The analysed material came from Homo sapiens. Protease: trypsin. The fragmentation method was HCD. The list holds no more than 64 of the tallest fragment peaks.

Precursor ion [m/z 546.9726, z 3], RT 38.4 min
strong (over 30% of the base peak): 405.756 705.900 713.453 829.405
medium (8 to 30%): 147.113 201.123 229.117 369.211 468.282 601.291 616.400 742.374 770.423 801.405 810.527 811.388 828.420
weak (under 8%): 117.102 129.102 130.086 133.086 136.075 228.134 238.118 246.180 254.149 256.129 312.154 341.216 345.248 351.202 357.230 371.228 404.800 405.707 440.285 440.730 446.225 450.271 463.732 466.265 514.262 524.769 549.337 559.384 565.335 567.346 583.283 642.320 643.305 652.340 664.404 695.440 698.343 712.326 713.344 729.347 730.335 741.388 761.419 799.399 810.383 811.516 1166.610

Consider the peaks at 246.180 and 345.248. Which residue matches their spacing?
Subtraction gives 99.068, which matches the residue mass of valine (V) (99.068).

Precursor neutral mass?
1637.896 Da, i.e. (m/z − 1.00728) × 3.

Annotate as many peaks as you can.
* 129.10 = y1-H2O+
* 130.09 = y1-NH3+
* 147.11 = y1+
* 201.12 = a2+
* 229.12 = b2+
* 238.12 = int(PGT-H2O)
* 246.18 = y2+
* 256.13 = int(PGT)
* 345.25 = y3+
* 357.23 = y7++
* 369.21 = int(PGTL)
* 371.23 = int(GTLV)
* 405.76 = y8++
* 463.73 = b8++
* 466.27 = int(PPGTL)
* 468.28 = int(PGTLV)
* 514.26 = int(LRED)
* 559.38 = y5+
* 565.34 = int(PPGTLV)
* 567.35 = int(PGTLVV)
* 616.40 = y6+
* 695.44 = y7-H2O+
* 705.90 = y13++
* 713.45 = y7+
* 742.37 = b6+
* 761.42 = y14-H2O++
* 770.42 = y14++
* 801.41 = a7+
* 811.39 = b7-H2O+
* 829.41 = b7+

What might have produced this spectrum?
VQ[Deamidated]LREDSPPGTLVVK
Probability: 0.99

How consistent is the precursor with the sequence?
The m/z calculates to 546.9736, so the error is -1.7 ppm.

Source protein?
Protocadherin alpha-C2 (PCDHAC2, Q9Y5I4), residues 264 to 278.